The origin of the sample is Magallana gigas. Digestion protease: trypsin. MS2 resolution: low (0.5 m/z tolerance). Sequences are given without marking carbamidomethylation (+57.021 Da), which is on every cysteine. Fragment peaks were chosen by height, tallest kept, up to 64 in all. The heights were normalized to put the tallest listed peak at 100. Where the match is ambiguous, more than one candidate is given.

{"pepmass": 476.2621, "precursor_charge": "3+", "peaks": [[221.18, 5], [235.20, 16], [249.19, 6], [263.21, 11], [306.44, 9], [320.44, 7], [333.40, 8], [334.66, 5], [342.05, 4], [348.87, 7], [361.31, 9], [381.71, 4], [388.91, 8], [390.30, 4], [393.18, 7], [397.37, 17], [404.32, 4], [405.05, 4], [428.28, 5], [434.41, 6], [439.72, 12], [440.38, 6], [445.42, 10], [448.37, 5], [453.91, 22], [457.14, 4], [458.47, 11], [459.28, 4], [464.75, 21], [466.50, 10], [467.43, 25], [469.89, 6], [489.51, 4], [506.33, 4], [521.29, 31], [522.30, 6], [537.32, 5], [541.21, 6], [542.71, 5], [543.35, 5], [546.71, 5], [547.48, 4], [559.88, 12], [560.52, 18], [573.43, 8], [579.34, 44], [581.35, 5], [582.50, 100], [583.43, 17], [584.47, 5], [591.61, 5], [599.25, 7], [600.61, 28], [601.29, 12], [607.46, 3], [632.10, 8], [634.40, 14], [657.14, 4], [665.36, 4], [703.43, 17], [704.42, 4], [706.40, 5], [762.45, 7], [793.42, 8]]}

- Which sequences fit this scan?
  1) KFNFQQISSLSK: high

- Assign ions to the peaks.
  m/z 521.29: y5
m/z 453.91: b7^2
m/z 397.37: b6^2
m/z 634.40: y6
m/z 333.40: b5^2
m/z 793.42: b6
m/z 762.45: y7
m/z 434.41: y4
m/z 522.30: y5 iso1
m/z 537.32: b4
m/z 665.36: b5
m/z 390.30: b3

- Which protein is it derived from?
  medium-chain acyl-CoA ligase (A0A8W8JF63), residues 123 to 134; number of other genes with the same peptide: 1.